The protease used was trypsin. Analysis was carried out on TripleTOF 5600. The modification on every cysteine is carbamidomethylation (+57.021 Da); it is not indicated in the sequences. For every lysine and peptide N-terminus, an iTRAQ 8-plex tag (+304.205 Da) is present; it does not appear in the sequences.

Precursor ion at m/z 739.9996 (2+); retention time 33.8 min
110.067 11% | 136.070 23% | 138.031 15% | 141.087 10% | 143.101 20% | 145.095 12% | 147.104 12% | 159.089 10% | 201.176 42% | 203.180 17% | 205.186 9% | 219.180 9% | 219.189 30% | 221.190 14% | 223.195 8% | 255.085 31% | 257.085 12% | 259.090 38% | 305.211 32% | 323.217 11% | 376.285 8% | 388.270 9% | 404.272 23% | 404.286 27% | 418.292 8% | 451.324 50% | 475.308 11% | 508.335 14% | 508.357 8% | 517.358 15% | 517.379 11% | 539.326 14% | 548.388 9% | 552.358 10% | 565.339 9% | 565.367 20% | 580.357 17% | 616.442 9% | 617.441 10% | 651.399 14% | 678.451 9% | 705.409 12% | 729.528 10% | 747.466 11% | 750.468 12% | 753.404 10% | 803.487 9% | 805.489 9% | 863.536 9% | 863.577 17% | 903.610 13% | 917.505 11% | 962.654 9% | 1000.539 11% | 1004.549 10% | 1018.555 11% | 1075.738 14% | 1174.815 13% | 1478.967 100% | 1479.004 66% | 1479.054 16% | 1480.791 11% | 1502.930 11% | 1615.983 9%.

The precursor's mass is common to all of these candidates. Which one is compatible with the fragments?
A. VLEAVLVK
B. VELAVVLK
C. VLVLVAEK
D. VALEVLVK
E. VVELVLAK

VLVLVAEK, listed as C. Matching b and y ions: 3 for A, 2 for B, 9 for C, 2 for D and 2 for E.

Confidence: high
Fragment annotation:
* 305.21 = intact tag
* 376.29 = a1
* 404.29 = b1
* 451.32 = y1
* 517.36 = b2
* 580.36 = y2
* 616.44 = b3
* 651.40 = y3
* 729.53 = b4
* 750.47 = y4
* 863.54 = y5